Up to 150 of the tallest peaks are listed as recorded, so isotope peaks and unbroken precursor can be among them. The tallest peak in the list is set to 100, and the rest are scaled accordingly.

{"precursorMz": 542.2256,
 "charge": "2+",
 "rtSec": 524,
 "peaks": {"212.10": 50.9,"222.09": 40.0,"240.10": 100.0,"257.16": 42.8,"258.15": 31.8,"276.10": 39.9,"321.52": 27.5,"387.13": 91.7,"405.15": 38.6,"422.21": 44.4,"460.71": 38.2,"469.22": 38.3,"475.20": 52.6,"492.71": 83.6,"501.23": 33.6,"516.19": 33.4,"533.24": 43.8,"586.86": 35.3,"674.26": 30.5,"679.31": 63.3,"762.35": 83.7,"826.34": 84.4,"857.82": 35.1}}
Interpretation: EQM(+15.99)EQM(+15.99)QK
Match confidence: probable, 90%
Elemental formula: C41H70N12O18S2
Calculated monoisotopic mass: 1082.4372 Da
Bond coverage: 3 of 7
Taxon: Aquifex aeolicus
Precursor neutral mass: 1082.437 Da
Residues whose order the peaks leave open: E1-Q2, E4-Q5, M6-K8
What each peak is:
240.10  b2-H2O
257.16  y2-H2O
258.15  y2-NH3
276.10  QM(+15.99) internal
387.13  b3-H2O
405.15  b3
422.21  y3
516.19  b4-H2O
533.24  y4-NH3
679.31  y5
826.34  y6

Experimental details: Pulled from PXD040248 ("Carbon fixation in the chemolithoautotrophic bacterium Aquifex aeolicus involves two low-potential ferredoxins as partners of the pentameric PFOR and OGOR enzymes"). The sample comes from Aquifex aeolicus. Digestion: trypsin. Fragmentation was carried out by HCD, with Q Exactive as the instrument.